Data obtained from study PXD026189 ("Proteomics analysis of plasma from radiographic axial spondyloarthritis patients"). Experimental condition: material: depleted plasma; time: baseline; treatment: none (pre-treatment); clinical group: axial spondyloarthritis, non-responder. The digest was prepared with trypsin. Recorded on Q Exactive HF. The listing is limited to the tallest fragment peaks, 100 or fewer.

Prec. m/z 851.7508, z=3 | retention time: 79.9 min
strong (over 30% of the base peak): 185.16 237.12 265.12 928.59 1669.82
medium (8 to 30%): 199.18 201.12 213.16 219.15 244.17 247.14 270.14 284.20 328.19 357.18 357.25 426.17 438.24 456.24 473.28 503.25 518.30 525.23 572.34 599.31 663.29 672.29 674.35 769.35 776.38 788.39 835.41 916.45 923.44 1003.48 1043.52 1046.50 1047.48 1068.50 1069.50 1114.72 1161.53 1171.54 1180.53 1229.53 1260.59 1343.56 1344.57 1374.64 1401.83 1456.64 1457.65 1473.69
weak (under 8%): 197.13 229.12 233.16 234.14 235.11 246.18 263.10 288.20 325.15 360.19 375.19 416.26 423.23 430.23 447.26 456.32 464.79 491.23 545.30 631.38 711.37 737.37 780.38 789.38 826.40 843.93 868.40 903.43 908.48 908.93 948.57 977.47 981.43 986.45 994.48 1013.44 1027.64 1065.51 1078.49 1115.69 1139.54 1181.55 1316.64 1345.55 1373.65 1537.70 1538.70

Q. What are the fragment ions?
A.
y5+ 711.37
y6+ +D 826.40
y8+ +GY 1046.50
y9+ +D 1161.53
y10+ +V 1260.59
y11+ +N 1374.64
y12+ +V 1473.69
y12++ 737.37
y14+ +PV 1669.82
y14++ 835.41
y15++ +M[+15.9949] 908.93
b2+ +LV 213.16
b3+ +D 328.19
a2+ 185.16

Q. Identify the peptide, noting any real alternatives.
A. LVDFYVM[+15.9949]PVVNVDGYDYSWKK - secure

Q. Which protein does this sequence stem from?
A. Carboxypeptidase B2 (CPB2, Q96IY4), residues 214 to 234.